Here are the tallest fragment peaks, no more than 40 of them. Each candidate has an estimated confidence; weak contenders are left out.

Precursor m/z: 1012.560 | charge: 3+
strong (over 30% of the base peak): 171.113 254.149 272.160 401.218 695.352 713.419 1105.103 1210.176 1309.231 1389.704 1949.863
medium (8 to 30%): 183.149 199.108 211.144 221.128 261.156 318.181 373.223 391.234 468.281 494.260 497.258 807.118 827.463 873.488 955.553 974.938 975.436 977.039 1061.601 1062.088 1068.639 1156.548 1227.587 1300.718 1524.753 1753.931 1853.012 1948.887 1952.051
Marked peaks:
y2	261.156
y6	713.419
y8	955.553
y9	1068.639
y15	1753.931
y16	1853.012
y17	1952.051
y19^2	1061.601
y22^2	1210.176
y24^2	1309.231
b2	171.113
b3	272.160
b8	827.463
b21^2	1105.103
y24-17^2	1300.718
b3-18	254.149
b4-18	401.218
internal-PL-28	183.149
internal-PT	199.108
internal-PL	211.144
internal-PLSGI	468.281
Ranking:
1) VATFPTPLSGIVVDVNEEVIKNPELINK - 0.99
Calculated monoisotopic mass: 3034.6591 Da; Backbone bonds with an ion: 14 of 27; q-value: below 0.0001; Taxon: Aquifex aeolicus; Neutral mass: 3034.658 Da; Stretches of unproven order: V1-A2, P5-T6, P7-L8, G10-I11, D14-V19, P23-I26, N27-K28
Another precursor seems to contribute: GVVSGISFYGNC[Carbamidomethyl]IGVPTVAGETVFEPSYK (3+, m/z 1012.17): y4 494.260, y10 1156.548, y11 1227.587, y14 1524.753

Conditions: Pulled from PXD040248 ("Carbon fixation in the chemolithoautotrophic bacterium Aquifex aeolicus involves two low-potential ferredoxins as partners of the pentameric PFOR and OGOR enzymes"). Species of origin: Aquifex aeolicus. The peptides result from digestion with trypsin. Data were collected with HCD fragmentation on Q Exactive.